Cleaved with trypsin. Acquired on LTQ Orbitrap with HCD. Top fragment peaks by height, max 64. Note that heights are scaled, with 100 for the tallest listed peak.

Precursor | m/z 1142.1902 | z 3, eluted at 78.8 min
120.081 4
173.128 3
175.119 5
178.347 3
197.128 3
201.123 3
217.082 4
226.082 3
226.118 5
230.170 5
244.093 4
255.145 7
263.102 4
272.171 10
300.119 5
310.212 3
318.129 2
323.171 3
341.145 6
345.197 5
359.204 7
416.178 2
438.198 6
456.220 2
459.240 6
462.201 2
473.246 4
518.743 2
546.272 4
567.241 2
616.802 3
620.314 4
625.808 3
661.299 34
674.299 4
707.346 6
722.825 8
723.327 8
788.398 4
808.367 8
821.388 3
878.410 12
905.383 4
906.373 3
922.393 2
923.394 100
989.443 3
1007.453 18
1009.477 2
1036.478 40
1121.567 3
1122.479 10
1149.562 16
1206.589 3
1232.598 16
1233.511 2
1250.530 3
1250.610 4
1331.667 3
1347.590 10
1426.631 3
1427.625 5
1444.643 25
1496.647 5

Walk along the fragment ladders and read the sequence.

Precursor m/z 1142.1902 at 3+ works out to 3423.549 Da neutral mass.

y series from the C-terminal end, starting value H2O + H+ (19.018):
y1 175.119: +156.101 = R
y2 272.171: +97.052 = P
y3 359.204: +87.033 = S
y4 473.246: +114.042 = N
y5 620.314: +147.068 = F
y6 707.346: +87.032 = S
y7 821.388: +114.042 = N
y8 878.410: +57.022 = G
y9 1007.453: +129.043 = E
y10 1122.479: +115.026 = D
y11 1250.530: +128.051 = Q
y12 1347.590: +97.060 = P
y13 1444.643: +97.053 = P
What is left from the last y ion to MH+: 1979.91 = an unresolved gap

Stepping through the b ions from the N-terminus, beginning from a proton (1.007):
b1 345.197: +344.190 = D with the terminal +229.16
b2 459.240: +114.043 = N
b3 546.272: +87.032 = S
b4 661.299: +115.027 = D
b5 808.367: +147.068 = F
b6 923.394: +115.027 = D
b7 1036.478: +113.084 = L/I
b8 1149.562: +113.084 = L/I
b9 1250.610: +101.048 = T

From b 1250.610, y 1444.643 and the neutral mass: 730.31 = an unresolved gap

That gives (+229.16)-DNSDFDLLT<730.31>PPQDEGNSFNSPR; these steps do not settle the rest. L is written for L/I.

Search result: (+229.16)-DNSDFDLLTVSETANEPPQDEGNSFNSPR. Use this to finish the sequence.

730.31: VSETANE, 730.313 by calculation
Calculated mass 3423.554 Da; observed 3423.549 Da.

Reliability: 99%
Assignments: 120.08 is immonium F, 173.13 is internal TV-CO, 175.12 is y1, 201.12 is internal TV, 217.08 is internal SE, 226.08 is internal NE-H2O, 226.12 is internal PQ, 230.17 is whole tag, 244.09 is internal NE, 255.15 is y2-NH3, 263.10 is internal DF, 272.17 is y2, 300.12 is internal SET-H2O, 318.13 is internal SET, 323.17 is internal PPQ, 341.15 is internal NEP, 345.20 is b1, 359.20 is y3, 416.18 is internal ETAN, 438.20 is internal NEPP, 456.22 is y4-NH3, 459.24 is b2, 473.25 is y4, 546.27 is b3, 567.24 is internal PPQDE, 620.31 is y5, 661.30 is b4, 674.30 is y12++, 707.35 is y6, 722.83 is y13++, 723.33 is y13++ isotope, 808.37 is b5, 821.39 is y7, 878.41 is y8, 905.38 is b6-H2O, 906.37 is b6-NH3, 923.39 is b6, 989.44 is y9-H2O, 1007.45 is y9, 1036.48 is b7, 1121.57 is a8, 1122.48 is y10, 1149.56 is b8, 1232.60 is b9-H2O, 1233.51 is y11-NH3, 1250.53 is y11, 1250.61 is b9, 1331.67 is b10-H2O, 1347.59 is y12, 1426.63 is y13-H2O, 1427.63 is y13-NH3, 1444.64 is y13